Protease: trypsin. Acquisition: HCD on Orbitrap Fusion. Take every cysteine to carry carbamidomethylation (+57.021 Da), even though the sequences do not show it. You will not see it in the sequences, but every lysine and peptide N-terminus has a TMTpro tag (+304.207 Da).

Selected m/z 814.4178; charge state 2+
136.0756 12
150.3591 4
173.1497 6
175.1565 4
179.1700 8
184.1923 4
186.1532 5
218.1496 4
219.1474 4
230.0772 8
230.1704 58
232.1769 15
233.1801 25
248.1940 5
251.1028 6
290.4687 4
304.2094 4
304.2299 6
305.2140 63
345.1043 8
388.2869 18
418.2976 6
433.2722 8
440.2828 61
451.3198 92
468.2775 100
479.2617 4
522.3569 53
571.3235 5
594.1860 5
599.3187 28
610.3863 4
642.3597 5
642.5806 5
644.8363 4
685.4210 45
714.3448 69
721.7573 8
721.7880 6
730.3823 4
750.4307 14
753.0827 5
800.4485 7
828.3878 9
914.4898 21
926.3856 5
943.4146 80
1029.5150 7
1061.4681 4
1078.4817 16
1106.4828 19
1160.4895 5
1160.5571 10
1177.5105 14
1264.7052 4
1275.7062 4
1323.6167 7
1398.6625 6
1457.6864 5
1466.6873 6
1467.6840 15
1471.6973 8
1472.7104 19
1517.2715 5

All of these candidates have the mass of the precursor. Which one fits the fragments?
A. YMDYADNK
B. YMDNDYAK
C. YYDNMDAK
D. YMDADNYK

The peptide is YMDNDYAK (B).

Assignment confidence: 99%
Ions assigned: 451.3198 y1; 522.3569 y2; 685.4210 y3; 800.4485 y4; 914.4898 y5; 1029.5150 y6; 1160.5571 y7; 468.2775 b1; 599.3187 b2; 714.3448 b3; 828.3878 b4; 943.4146 b5; 1106.4828 b6; 1177.5105 b7; 926.3856 b5-NH3; 1160.4895 b7-NH3; 440.2828 a1; 571.3235 a2; 1078.4817 a6; 230.0772 int DN; 345.1043 int DND; 136.0756 immonium Y; 305.2140 cleaved tag